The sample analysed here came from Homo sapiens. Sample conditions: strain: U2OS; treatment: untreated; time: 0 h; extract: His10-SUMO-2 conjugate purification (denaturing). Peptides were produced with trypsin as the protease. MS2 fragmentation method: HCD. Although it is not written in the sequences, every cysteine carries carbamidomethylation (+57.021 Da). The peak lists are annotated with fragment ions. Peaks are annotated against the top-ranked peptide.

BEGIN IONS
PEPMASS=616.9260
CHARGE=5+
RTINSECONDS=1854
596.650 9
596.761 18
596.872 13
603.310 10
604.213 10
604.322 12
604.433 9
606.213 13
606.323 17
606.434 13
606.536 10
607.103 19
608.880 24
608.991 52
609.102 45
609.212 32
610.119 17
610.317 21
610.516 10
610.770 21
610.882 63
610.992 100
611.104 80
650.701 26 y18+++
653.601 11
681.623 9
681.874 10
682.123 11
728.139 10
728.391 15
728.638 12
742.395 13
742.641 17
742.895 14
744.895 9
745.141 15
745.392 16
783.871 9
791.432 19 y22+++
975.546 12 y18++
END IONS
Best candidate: NGGELTHPTHSPGQSSPRPVISQRVVTNK (confidence 0.60); something unlisted (confidence 0.40)